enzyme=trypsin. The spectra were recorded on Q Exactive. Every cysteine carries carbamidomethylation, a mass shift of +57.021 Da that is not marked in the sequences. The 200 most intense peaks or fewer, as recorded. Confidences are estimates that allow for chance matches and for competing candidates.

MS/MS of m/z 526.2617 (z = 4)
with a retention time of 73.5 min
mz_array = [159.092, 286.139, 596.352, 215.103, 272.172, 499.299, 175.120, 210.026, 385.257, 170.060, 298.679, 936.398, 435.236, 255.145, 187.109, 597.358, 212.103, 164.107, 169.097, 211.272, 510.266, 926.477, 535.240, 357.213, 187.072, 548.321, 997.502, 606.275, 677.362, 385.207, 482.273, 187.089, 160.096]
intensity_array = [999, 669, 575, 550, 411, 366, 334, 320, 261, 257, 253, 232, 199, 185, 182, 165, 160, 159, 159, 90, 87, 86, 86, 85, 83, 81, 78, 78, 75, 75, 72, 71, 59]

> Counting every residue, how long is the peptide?
19 residues.

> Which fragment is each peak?
175.120 y1, 272.172 y2, 385.257 y3, 499.299 y4, 596.352 y5, 298.679 y5++, 926.477 y8, 997.502 y9, 215.103 b2, 286.139 b3, 385.207 b4, 255.145 y2-NH3, 482.273 y4-NH3, 187.109 a2, 357.213 a4, 187.072 int(DA), 212.103 int(NP), 535.240 int(PGWGH), 606.275 int(PGWGHA), 159.092 immonium W, 160.096 immonium W isotope, 597.358 y5 isotope

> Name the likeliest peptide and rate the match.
{"VDAVWPGWGHASENPNLPR": "99%"}

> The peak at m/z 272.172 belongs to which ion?
It is y2 at m/z 272.172: the last 2 residues (PR), charge 1+.

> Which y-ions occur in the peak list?
y1, y2, y3, y4, y5, y8 and y9.

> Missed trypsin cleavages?
No missed cleavages.

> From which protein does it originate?
Acetyl-CoA carboxylase ACC1 (TGVEG_221320, B9QH60), residues 424 to 442; the same sequence is also encoded elsewhere (other genes: 1).